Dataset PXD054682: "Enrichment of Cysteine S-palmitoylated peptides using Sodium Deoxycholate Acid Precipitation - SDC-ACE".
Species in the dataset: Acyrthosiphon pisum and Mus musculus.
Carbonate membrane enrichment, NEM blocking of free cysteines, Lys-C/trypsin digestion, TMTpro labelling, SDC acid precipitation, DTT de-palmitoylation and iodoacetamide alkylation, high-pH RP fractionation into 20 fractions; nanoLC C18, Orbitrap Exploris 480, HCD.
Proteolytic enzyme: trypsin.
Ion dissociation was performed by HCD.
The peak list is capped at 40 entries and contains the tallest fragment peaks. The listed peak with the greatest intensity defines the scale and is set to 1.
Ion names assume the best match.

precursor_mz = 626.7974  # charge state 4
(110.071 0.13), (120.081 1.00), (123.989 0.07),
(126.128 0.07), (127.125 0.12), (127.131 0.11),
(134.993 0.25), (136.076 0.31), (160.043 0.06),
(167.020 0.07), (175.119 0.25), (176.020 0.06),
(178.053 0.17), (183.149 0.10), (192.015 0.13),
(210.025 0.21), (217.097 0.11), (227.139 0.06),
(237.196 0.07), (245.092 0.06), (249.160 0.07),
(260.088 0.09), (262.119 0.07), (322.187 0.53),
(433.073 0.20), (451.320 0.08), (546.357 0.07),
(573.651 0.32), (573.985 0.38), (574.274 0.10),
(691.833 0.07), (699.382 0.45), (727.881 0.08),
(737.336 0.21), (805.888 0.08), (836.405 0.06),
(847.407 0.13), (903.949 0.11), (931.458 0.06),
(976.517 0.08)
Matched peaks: 110.07 imm(H), 120.08 imm(F), 136.08 imm(Y), 175.12 y1, 245.09 b2-NH3, 260.09 internal SGD, 262.12 b2, 574.27 y4, 691.83 y10^2, 737.34 y5, 805.89 y12^2, 836.41 y6
Leading candidate: FNSGDLLM(ox)IDRENFVYFHDR (confidence 90%)
Modifications: oxidation on M8
Elemental formula: C112H162N30O34S
Calculated monoisotopic mass: 2503.1590 Da
Precursor error: +0.6 ppm
Cleavages seen: 7 of 19
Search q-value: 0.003
From protein: Long-chain fatty acid transport protein 2 (Slc27a2, O35488)